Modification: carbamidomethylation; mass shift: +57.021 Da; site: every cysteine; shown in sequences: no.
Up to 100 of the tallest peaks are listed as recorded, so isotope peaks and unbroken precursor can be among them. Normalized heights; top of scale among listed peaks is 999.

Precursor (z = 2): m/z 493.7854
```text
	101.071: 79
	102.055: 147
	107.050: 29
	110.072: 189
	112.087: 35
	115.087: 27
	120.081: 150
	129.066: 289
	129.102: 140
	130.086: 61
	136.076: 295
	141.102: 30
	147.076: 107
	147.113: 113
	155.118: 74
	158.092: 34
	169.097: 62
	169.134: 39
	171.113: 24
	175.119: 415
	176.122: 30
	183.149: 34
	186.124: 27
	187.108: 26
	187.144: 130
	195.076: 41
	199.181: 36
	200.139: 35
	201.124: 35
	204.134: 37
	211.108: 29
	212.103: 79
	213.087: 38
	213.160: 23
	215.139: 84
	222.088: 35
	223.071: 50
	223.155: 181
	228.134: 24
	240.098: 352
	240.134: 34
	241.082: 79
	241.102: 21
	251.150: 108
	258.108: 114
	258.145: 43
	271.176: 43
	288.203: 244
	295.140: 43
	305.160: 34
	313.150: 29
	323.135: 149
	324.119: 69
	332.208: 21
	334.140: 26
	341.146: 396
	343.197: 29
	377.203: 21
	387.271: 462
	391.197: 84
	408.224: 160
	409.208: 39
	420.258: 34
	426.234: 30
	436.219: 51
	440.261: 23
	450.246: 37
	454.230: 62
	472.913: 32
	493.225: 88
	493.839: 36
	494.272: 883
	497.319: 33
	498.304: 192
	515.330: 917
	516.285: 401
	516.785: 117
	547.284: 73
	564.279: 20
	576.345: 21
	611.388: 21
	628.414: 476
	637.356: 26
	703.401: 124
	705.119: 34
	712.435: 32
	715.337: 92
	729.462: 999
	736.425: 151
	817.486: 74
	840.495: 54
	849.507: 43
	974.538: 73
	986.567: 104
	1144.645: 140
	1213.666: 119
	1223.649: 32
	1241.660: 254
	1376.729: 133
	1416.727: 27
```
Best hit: EQTLQVLR
Confidence: high, 99%
PTMs: none | Molecular formula: C42H75N13O14 | Mass error: +0.6 ppm | Matched intensity: 48% | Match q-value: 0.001 | Protein's organism: Homo sapiens | Measured neutral mass: 985.556 Da | Order not shown by the fragments: E1-Q2
Peak labels: 175.119 (y1 +R), 288.203 (y2 +L), 387.271 (y3 +V), 515.330 (y4 +Q), 628.414 (y5 +L), 729.462 (y6 +T), 258.108 (b2 +EQ), 158.092 (y1-NH3), 271.176 (y2-NH3), 497.319 (y4-H2O), 498.304 (y4-NH3), 611.388 (y5-NH3), 712.435 (y6-NH3), 840.495 (y7-NH3), 420.258 (y7-H2O^2), 240.098 (b2-H2O), 241.082 (b2-NH3), 341.146 (b3-H2O), 454.230 (b4-H2O), 102.055 (a1), 986.567 (precursor), 187.144 (int. TL-CO), 200.139 (int. QV-CO), 213.160 (int. VL), 215.139 (int. TL), 228.134 (int. QV), 343.197 (int. QTL), 101.071 (imm. Q), 112.087 (imm. R-NH3), 176.122 (y1+i), 241.102 (b2-H2O+i)

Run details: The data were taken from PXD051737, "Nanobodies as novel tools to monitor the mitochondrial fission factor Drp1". The sample derives from Homo sapiens. Conditions of this sample: strain: HEK293; material: cell lysate pull-down (bound fraction); extract: nanotrap immunoprecipitation. Peptides were produced with trypsin as the protease. The experiment used Q Exactive HF as its mass spectrometer. Fragment m/z values are singly charged equivalents where a charge could be assigned, and as recorded otherwise.